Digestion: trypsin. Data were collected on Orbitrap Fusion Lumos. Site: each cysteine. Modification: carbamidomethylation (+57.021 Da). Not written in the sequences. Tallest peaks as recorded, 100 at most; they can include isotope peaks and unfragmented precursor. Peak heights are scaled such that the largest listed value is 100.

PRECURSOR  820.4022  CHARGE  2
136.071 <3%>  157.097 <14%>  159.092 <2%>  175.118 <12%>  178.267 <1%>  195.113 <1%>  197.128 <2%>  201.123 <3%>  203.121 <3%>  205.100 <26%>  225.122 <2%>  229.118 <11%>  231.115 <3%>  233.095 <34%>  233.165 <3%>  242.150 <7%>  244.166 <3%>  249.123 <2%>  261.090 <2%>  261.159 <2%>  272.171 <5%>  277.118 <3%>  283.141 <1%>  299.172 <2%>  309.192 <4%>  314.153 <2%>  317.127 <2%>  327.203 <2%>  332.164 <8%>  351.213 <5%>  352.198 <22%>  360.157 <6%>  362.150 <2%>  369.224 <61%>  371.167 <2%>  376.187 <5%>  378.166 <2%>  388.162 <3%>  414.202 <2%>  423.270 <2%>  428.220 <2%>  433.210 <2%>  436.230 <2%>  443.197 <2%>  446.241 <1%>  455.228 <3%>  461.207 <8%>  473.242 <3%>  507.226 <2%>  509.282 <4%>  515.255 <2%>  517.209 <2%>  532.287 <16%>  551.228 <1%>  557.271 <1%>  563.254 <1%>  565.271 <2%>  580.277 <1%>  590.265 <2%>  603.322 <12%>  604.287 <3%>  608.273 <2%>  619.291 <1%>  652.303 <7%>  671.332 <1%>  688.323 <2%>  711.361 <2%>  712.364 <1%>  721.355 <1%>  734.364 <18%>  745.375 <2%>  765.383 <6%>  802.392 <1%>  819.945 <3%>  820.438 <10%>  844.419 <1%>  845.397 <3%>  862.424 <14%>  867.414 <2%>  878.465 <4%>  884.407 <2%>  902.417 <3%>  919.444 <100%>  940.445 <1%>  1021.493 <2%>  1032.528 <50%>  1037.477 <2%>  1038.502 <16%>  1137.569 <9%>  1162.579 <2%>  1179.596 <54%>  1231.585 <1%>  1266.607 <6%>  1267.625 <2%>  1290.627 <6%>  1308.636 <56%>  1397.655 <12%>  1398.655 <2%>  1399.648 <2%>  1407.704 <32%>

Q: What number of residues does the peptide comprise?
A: The peptide is 14 residues long.

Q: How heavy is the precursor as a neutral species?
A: The expression (m/z − 1.00728) × 2 evaluates to 1638.790 Da.

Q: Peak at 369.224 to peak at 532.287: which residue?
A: Spacing 163.063 -> tyrosine (Y), residue mass 163.063.

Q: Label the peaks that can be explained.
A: 175.118: y1; 272.171: y2; 369.224: y3; 532.287: y4; 603.322: y5; 734.364: y6; 862.424: y7; 919.444: y8; 1032.528: y9; 1179.596: y10; 1308.636: y11; 1407.704: y12; 233.095: b2; 332.164: b3; 461.207: b4; 608.273: b5; 721.355: b6; 1037.477: b9; 351.213: y3-H2O; 352.198: y3-NH3; 515.255: y4-NH3; 845.397: y7-NH3; 902.417: y8-NH3; 1162.579: y10-NH3; 1290.627: y11-H2O; 314.153: b3-H2O; 443.197: b4-H2O; 590.265: b5-H2O; 205.100: a2; 433.210: a4; 580.277: a5; 195.113: PP internal; 201.123: VE-CO internal; 203.121: MV-CO internal; 229.118: VE internal; 231.115: MV internal; 233.165: FL-CO internal; 249.123: EF-CO internal; 261.159: FL internal; 277.118: EF internal; 299.172: LGQ internal; 317.127: GQM internal; 360.157: MVE internal; 376.187: VEF internal; 388.162: GQMA internal; 446.241: FLGQ internal; 507.226: MVEF internal

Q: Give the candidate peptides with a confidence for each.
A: TMVEFLGQMAYPPR
Chance of being right: 99%